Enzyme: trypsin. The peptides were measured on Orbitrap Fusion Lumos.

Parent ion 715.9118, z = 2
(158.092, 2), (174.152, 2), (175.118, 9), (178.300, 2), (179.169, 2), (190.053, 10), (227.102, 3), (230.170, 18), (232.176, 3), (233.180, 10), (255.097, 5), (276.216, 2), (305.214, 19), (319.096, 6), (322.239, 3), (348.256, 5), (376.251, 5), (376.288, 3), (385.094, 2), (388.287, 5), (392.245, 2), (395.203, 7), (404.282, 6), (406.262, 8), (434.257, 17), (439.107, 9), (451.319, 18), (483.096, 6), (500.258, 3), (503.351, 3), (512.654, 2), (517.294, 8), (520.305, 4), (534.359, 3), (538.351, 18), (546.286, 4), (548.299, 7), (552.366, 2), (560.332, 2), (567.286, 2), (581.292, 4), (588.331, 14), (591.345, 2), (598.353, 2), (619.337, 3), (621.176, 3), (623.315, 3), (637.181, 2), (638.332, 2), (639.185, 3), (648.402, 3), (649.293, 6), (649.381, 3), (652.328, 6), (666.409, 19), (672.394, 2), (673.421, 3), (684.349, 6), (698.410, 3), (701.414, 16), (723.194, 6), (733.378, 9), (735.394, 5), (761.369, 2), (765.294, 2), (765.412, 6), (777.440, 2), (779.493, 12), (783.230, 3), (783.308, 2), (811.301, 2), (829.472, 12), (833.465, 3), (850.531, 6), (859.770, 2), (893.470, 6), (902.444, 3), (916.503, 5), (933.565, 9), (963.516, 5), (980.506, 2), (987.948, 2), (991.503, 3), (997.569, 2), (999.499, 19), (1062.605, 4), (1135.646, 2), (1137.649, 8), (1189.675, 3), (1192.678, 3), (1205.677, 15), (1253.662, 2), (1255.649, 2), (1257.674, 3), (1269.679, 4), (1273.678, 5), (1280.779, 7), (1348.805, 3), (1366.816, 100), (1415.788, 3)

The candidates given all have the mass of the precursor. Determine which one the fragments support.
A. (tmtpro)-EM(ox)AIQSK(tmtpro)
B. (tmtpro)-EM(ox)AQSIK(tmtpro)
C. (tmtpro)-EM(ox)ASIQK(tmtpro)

The answer is (tmtpro)-EM(ox)AIQSK(tmtpro), option A. How many b and y ions match? 12 for A, 8 for B and 8 for C.

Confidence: 99%
Assignments: 451.32 is y1+; 538.35 is y2+; 666.41 is y3+; 779.49 is y4+; 850.53 is y5+; 997.57 is y6+; 434.26 is b1+; 581.29 is b2+; 652.33 is b3+; 765.41 is b4+; 893.47 is b5+; 980.51 is b6+; 648.40 is y3-H2O+; 649.38 is y3-NH3+; 933.57 is y6-CH4SO+; 517.29 is b2-CH4SO+; 588.33 is b3-CH4SO+; 701.41 is b4-CH4SO+; 829.47 is b5-CH4SO+; 916.50 is b6-CH4SO+; 406.26 is a1+; 305.21 is intact tag